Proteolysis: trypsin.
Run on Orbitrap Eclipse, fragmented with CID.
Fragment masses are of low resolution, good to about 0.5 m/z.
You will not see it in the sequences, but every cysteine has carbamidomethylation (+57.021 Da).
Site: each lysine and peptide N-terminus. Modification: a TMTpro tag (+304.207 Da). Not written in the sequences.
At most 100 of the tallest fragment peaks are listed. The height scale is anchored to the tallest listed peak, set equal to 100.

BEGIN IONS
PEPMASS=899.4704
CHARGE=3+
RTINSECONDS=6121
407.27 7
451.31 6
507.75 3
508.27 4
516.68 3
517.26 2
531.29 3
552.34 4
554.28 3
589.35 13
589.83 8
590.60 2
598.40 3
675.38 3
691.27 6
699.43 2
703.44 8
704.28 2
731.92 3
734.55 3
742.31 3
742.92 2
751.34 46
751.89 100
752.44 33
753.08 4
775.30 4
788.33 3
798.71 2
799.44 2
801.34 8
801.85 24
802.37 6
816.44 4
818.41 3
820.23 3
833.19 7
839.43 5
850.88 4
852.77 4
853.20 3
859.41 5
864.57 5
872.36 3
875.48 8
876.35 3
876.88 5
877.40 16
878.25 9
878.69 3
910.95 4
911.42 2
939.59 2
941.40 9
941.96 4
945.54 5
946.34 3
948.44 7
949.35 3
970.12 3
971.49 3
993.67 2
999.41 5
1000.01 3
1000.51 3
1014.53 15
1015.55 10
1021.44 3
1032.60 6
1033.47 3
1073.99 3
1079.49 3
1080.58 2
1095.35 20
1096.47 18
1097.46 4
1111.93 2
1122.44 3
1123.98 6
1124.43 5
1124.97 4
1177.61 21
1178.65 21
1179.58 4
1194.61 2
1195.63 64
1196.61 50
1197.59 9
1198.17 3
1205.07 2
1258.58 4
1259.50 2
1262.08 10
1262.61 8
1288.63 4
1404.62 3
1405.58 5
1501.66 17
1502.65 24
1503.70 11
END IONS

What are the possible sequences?
VIADLESYPPLVFAGECDQLR, 99%

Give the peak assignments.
[(531.29, "y4"), (691.27, "y5"), (820.23, "y6"), (877.40, "y7"), (948.44, "y8"), (1095.35, "y9"), (1194.61, "y10"), (1404.62, "y12"), (1501.66, "y13"), (751.34, "y13 2+"), (941.40, "y16 2+"), (517.26, "b2"), (703.44, "b4"), (816.44, "b5"), (945.54, "b6"), (1032.60, "b7"), (1195.63, "b8"), (1502.65, "b11"), (801.85, "b12 2+"), (875.48, "b13 2+"), (1262.08, "b20 2+"), (1014.53, "b7-H2O"), (1177.61, "b8-H2O"), (704.28, "b4 M+1"), (878.25, "y7 M+1"), (946.34, "b6 M+1"), (949.35, "y8 M+1"), (1015.55, "b7-H2O M+1"), (1033.47, "b7 M+1"), (1196.61, "b8 M+1"), (1503.70, "b11 M+1")]